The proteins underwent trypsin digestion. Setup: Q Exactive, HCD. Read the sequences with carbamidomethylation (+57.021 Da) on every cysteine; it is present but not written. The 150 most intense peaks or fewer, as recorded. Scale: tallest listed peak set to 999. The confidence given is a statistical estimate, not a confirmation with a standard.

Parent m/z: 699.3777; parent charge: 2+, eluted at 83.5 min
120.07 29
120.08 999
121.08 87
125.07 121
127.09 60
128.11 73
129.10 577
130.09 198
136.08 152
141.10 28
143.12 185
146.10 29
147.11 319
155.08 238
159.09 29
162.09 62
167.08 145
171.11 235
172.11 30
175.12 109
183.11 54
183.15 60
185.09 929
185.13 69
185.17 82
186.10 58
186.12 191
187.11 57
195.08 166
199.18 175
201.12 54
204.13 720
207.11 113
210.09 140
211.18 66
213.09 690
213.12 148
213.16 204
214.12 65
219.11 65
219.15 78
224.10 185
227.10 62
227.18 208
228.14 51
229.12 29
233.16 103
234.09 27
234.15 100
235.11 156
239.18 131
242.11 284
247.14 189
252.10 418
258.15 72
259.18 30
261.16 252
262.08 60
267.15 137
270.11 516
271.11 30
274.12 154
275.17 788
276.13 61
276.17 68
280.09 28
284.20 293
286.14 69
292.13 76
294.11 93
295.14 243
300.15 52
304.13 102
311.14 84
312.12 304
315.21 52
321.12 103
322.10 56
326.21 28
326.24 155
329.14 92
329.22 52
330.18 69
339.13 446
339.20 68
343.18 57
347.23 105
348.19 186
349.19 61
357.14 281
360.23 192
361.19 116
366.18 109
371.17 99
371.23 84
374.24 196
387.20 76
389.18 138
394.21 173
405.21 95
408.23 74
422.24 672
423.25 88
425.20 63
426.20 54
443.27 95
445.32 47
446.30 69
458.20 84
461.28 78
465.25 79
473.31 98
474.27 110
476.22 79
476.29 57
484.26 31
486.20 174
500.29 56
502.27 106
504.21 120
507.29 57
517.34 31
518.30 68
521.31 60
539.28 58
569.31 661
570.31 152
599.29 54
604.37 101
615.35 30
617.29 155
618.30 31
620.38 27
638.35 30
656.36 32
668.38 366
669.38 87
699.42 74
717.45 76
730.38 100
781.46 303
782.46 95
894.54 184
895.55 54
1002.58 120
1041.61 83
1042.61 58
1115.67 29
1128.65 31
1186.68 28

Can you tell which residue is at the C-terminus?
K, that is, lysine.

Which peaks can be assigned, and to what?
120.08 is imm. F; 185.09 is a2; 275.17 is y3; 204.13 is y2; 213.09 is b2; 422.24 is y4; 569.31 is y5; 129.10 is y1-18; 270.11 is b3; 339.13 is b4-18; 252.10 is b3-18; 668.38 is y6; 147.11 is y1; 781.46 is y7; 242.11 is a3; 357.14 is b4; 261.16 is internal-FL; 295.14 is internal-FF; 155.08 is internal-PG; 227.18 is internal-LL; 213.16 is internal-LV; 130.09 is y1-17; 374.24 is internal-FLL; 360.23 is internal-LVF; 186.12 is y2-18; 247.14 is internal-VF; 348.19 is internal-SFL; 894.54 is y8; 199.18 is internal-LL-28; 486.20 is b5-18; 394.21 is internal-VFF; 195.08 is b2-18; 235.11 is internal-SF; 617.29 is b6; 326.24 is internal-LLV; 274.12 is internal-GSF-18; 570.31 is y5 M+1; 389.18 is internal-PGSF; 267.15 is internal-FF-28; 504.21 is b5; 207.11 is internal-SF-28; 366.18 is internal-FFA; 502.27 is internal-PGSFL; 233.16 is internal-FL-28; 730.38 is b7; 473.31 is internal-FLLV; 405.21 is y4-17; 782.46 is y7 M+1; 329.14 is a4; 669.38 is y6 M+1; 121.08 is imm. F M+1; 1041.61 is y9; 185.17 is internal-LV-28; 476.22 is a5; 465.25 is internal-VFFA; 461.28 is internal-SFLL; 219.15 is internal-VF-28; 292.13 is internal-GSF; 258.15 is y3-17; 330.18 is internal-SFL-18; 276.17 is y3 M+1; 219.11 is internal-FA; 276.13 is internal-FAG; 349.19 is internal-SFL M+1; 521.31 is y9^2; 127.09 is internal-PG-28; 186.10 is a2 M+1; 1042.61 is y9 M+1; 507.29 is internal-LVFF; 187.11 is y2-17; 895.55 is y8 M+1; 599.29 is b6-18; 618.30 is b6 M+1; 1128.65 is y10; 271.11 is b3 M+1; 615.35 is internal-PGSFLL

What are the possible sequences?
DPGSFLLVFFAGK
Confidence: 0.99

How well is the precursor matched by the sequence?
A theoretical m/z of 699.3768 puts the error at +1.3 ppm.

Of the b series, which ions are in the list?
b2, b3, b4, b5, b6 and b7.

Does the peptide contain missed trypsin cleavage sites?
No.

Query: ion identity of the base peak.
Ion: imm. F. m/z: 120.08. Corresponds to the immonium ion of phenylalanine.